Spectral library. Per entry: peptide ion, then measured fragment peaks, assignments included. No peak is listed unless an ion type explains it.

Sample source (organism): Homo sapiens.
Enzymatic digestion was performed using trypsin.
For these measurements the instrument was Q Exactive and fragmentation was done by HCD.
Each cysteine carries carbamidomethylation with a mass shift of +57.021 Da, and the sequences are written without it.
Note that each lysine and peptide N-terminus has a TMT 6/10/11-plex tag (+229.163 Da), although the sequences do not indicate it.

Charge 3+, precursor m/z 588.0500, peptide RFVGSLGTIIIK
120.081,0.158 = imm. F
230.170,0.583 = cleaved tag
376.276,1.000 = y1
388.735,0.037 = b5^2+
473.788,0.115 = b7^2+
489.360,0.495 = y2
515.306,0.086 = b8-H2O^2+
524.311,0.118 = b8^2+
580.855,0.046 = b9^2+
602.444,0.220 = y3
715.530,0.046 = y4
759.436,0.059 = b5-NH3
946.569,0.034 = b7
1029.600,0.046 = b8-H2O
1047.615,0.052 = b8
Confidence: 0.99

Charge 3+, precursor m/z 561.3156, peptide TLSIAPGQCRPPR
158.092,0.059 = y1-NH3
175.119,0.406 = y1
201.124,0.079 = int(LS)
230.170,0.677 = cleaved tag
255.145,0.075 = y2-NH3
283.139,0.088 = int(PGQ)
303.223,0.088 = a1
331.218,0.214 = b1
352.198,0.130 = y3-NH3
369.225,0.440 = y3
444.302,0.269 = b2
475.735,0.248 = y8-NH3^2+
484.248,0.232 = y8^2+
503.340,0.091 = a3
513.324,0.188 = b3-H2O
519.767,0.135 = y9^2+
531.334,1.000 = b3
555.311,0.064 = p-H2O^3+
599.274,0.114 = int(PGQCR)
616.424,0.133 = a4
619.825,0.121 = y11^2+
626.408,0.165 = b4-H2O
644.418,0.423 = b4
657.364,0.073 = b10^2+
668.330,0.151 = y5-NH3
676.367,0.117 = y12^2+
715.455,0.485 = b5
796.389,0.082 = y6-NH3
853.409,0.235 = y7-NH3
950.462,0.537 = y8-NH3
967.487,0.163 = y8
1021.501,0.154 = y9-NH3
1038.527,0.074 = y9
Confidence: 0.99

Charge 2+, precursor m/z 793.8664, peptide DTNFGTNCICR
120.081,0.072 = imm. F
133.043,0.170 = imm. C(cam)
158.092,0.084 = y1-NH3
175.118,0.665 = y1
230.170,1.000 = cleaved tag
246.127,0.064 = int(CI-CO)
274.121,0.138 = int(CI)
275.079,0.076 = int(NC)
318.122,0.493 = y2-NH3
335.150,0.165 = y2
345.196,0.872 = b1
418.249,0.168 = a2
431.207,0.082 = y3-NH3
446.245,0.151 = b2
532.292,0.100 = a3
560.286,0.708 = b3
679.362,0.312 = a4
705.280,0.141 = y5-NH3
707.352,0.396 = b4
722.305,0.108 = y5
764.376,0.517 = b5
785.350,0.140 = p-NH3^2+
837.430,0.177 = a6
865.424,0.355 = b6
880.378,0.436 = y7
979.471,0.168 = b7
1027.440,0.362 = y8
1139.496,0.109 = b8
1242.536,0.784 = y10
Confidence: 0.99

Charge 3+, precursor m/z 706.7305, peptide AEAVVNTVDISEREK
230.170,1.000 = cleaved tag
273.212,0.050 = a1
301.208,0.169 = b1
331.213,0.055 = y3^2+
376.276,0.685 = y1
402.254,0.080 = a2
430.249,0.265 = b2
473.293,0.068 = a3
495.793,0.724 = y6^2+
501.287,0.284 = b3
505.319,0.055 = y2
600.355,0.459 = b4
699.424,0.202 = b5
700.725,0.055 = p-H2O^3+
759.920,0.076 = y11^2+
798.928,0.057 = b13-NH3^2+
813.466,0.176 = b6
844.971,0.052 = y13^2+
860.466,0.192 = y5-NH3
863.449,0.059 = b14-NH3^2+
990.576,0.048 = y6
1088.578,0.130 = y7-NH3
1105.604,0.056 = y7
1128.605,0.199 = b9
1305.726,0.058 = y9
1419.758,0.161 = y10
1518.826,0.073 = y11
Confidence: 0.99

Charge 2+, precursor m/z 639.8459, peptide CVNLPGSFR
120.081,0.143 = imm. F
158.092,0.175 = y1-NH3
175.119,0.546 = y1
224.104,0.048 = int(PGS-H2O)
230.170,0.818 = cleaved tag
242.113,0.188 = int(PGS)
305.161,0.110 = y2-NH3
362.206,0.344 = a1
389.182,0.050 = int(PGSF)
390.201,0.525 = b1
461.275,0.087 = a2
489.270,0.244 = b2
546.267,0.402 = y5-NH3
563.294,0.373 = y5
575.318,0.080 = a3
603.312,1.000 = b3
676.381,0.110 = y6
688.402,0.296 = a4
716.397,0.600 = b4
773.397,0.082 = y7-NH3
790.422,0.176 = y7
870.473,0.081 = b6
889.490,0.230 = y8
957.504,0.075 = b7
Confidence: 0.99